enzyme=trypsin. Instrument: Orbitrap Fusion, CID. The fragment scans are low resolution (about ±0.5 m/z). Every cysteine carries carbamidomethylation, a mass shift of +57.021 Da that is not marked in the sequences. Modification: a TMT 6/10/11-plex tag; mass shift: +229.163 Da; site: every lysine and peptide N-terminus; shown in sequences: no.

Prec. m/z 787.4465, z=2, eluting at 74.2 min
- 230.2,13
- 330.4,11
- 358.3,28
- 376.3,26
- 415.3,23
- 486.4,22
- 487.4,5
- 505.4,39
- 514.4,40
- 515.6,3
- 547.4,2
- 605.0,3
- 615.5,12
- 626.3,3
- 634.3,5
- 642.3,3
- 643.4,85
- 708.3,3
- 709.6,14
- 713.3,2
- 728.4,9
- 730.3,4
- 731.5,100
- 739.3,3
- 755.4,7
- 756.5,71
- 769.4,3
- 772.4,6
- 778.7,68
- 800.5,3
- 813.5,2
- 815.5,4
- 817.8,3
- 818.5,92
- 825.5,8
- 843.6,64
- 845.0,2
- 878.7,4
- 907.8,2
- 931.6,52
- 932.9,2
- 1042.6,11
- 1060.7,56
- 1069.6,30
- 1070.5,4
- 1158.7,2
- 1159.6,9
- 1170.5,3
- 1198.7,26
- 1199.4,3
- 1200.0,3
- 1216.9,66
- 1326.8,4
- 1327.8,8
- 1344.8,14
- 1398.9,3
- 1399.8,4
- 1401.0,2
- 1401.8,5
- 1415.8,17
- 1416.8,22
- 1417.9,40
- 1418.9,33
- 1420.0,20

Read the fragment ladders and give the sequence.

The precursor is at m/z 787.4465, its charge is 2+, and its neutral mass is 1572.878 Da.

From a start of water plus a proton (19.018), the y ions read from the C-terminal end:
y1 376.3: +357.3 = K(+229.16)
y2 505.4: +129.1 = E
y3 634.3: +128.9 = E
y4 731.5: +97.2 = P
y5 818.5: +87.0 = S
y6 931.6: +113.1 = L/I
y7 1060.7: +129.1 = E
y8 1159.6: +98.9 = V
y9 1216.9: +57.3 = G
What is left from the last y ion to MH+: 357.0 = Q with the terminal +229.16

The b ladder begins at 1.007 (a proton) and is read from the N-terminus:
b1 358.3: +357.3 = Q with the terminal +229.16
b2 415.3: +57.0 = G
b3 514.4: +99.1 = V
b4 643.4: +129.0 = E
b5 756.5: +113.1 = L/I
b6 843.6: +87.1 = S
b8 1069.6: +226.0 = a gap that may be E + P, or L/I + L/I (this step gives no order)
b9 1198.7: +129.1 = E
What is left from the last b ion to MH+ less water: 357.2 = K(+229.16)

QGVEISPEEK, calculated mass 1572.876 Da, is the peptide that was matched. Telling L from I takes more than these masses.

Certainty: high, 99%
Matched peaks: a1 = 330.4; b1 = 358.3; y1 = 376.3; b2 = 415.3; a3 = 486.4; y2 = 505.4; b3 = 514.4; a4 = 615.5; b4-NH3 = 626.3; y3 = 634.3; b4 = 643.4; y4 = 731.5; b5 = 756.5; p-H2O²⁺ = 778.7; y5-H2O = 800.5; a6 = 815.5; y5 = 818.5; b6-H2O = 825.5; b6 = 843.6; y6 = 931.6; y7-H2O = 1042.6; y7 = 1060.7; b8 = 1069.6; b8+i = 1070.5; y8 = 1159.6; b9 = 1198.7; y9 = 1216.9